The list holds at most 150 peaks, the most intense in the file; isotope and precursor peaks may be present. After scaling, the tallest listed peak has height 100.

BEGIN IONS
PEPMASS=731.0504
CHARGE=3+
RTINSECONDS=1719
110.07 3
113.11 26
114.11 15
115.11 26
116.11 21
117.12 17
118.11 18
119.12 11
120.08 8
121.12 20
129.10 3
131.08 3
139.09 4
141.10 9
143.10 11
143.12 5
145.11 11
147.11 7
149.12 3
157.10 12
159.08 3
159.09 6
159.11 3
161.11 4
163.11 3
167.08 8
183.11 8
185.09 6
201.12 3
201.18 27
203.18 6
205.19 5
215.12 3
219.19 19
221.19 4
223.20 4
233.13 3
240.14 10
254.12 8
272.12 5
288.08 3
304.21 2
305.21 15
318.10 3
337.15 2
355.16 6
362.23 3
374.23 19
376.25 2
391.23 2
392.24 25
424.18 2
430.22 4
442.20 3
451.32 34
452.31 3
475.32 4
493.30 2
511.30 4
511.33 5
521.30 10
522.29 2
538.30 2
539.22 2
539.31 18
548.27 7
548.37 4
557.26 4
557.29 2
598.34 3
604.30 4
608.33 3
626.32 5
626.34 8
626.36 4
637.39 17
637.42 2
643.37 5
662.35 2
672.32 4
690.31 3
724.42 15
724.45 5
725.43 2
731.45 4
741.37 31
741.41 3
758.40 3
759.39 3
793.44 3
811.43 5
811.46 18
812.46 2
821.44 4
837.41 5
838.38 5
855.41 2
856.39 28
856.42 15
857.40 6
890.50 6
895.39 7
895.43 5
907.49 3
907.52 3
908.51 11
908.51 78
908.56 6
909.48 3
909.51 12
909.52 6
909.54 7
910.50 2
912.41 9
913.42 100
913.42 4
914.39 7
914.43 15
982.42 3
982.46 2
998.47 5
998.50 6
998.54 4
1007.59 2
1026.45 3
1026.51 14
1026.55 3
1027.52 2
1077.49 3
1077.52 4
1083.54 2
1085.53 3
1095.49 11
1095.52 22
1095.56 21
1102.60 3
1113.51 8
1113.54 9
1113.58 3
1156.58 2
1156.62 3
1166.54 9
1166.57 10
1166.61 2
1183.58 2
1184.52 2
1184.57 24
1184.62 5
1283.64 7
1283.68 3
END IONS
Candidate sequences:
- (+304.21)-SFSDDGLSAVPSSWK(+304.21) - secure, 99%
Modifications: an iTRAQ 8-plex tag on the N-terminus and an iTRAQ 8-plex tag on K15
Molecular formula: C84[13C]14H151N23[15N]2O31
Calculated monoisotopic mass: 2190.1418 Da
Mass error: -5.7 ppm
Intensity explained: 58%
Precursor neutral mass: 2190.129 Da
Order taken from the database: none
Fragment assignments:
451.32: y1
637.39: y2
724.42: y3
811.46: y4
908.51: y5
1007.59: y6
392.24: b1
539.31: b2
626.34: b3
741.37: b4
856.39: b5
913.42: b6
1026.51: b7
1113.54: b8
1184.57: b9
1283.64: b10
793.44: y4-H2O
890.50: y5-H2O
521.30: b2-H2O
608.33: b3-H2O
838.38: b5-H2O
895.39: b6-H2O
1095.52: b8-H2O
1166.57: b9-H2O
511.33: a2
598.34: a3
998.50: a7
1085.53: a8
1156.58: a9
159.08: internal SA
167.08: internal PS-H2O
185.09: internal PS
201.12: internal LS
272.12: internal PSS
288.08: internal DDG
159.09: immonium W
305.21: cleaved tag
113.11: tag reporter
114.11: tag reporter
115.11: tag reporter
116.11: tag reporter
117.12: tag reporter
118.11: tag reporter
119.12: tag reporter
725.43: y3 iso1
812.46: y4 iso1
857.40: b5 iso1
909.51: y5 iso1
910.50: y5 iso2
914.43: b6 iso1
1027.52: b7 iso1

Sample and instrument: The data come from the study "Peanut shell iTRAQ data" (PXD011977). The sample was obtained from Arachis hypogaea. Recorded for this sample: run type: fraction series; material: shell; extract: high-pH reversed-phase peptide fraction; itraq channels: mixed treatment conditions. Proteins were proteolysed with trypsin. Instrument of acquisition: TripleTOF 5600.